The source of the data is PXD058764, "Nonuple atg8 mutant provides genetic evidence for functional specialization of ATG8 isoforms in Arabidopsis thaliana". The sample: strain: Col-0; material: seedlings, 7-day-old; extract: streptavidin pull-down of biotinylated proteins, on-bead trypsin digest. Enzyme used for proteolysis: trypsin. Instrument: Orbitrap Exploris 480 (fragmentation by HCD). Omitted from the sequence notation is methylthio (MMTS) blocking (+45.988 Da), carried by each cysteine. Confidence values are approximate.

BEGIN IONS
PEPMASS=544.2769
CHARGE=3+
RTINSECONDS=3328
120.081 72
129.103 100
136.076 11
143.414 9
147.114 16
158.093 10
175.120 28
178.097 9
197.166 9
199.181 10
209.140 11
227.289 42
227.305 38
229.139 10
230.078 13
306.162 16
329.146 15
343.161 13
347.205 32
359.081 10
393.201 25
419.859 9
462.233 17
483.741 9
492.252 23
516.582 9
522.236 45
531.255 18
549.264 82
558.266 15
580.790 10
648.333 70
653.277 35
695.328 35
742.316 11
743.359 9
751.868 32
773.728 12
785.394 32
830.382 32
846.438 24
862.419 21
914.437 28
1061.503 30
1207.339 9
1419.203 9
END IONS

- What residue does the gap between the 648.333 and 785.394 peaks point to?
  Gap: 137.061 | Match: histidine (H) | Residue mass: 137.059

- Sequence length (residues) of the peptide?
  Residue count: 14.

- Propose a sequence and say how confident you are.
  KINDVFEHVSDATR
Reliability: 99%
Other possibilities: nothing close

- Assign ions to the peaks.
  m/z 175.120: y1
m/z 347.205: y3
m/z 462.233: y4
m/z 549.264: y5
m/z 648.333: y6
m/z 785.394: y7
m/z 393.201: y7^2
m/z 914.437: y8
m/z 1061.503: y9
m/z 531.255: y9^2
m/z 580.790: y10^2
m/z 695.328: y12^2
m/z 751.868: y13^2
m/z 846.438: b7
m/z 492.252: b8^2
m/z 158.093: y1-NH3
m/z 743.359: y13-NH3^2
m/z 483.741: b8-NH3^2
m/z 230.078: int(ND)
m/z 329.146: int(NDV)
m/z 343.161: int(IND)
m/z 120.081: imm. F

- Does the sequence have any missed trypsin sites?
  After K1; 1 in total.

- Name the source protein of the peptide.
  Mitogen-activated protein kinase 8 (MPK8, Q9LM33), residues 134 to 147; it is shared, with other genes numbering 8.

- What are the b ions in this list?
  b7 and b8.

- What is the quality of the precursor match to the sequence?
  m/z (calc) = 544.2776; error = -1.4 ppm.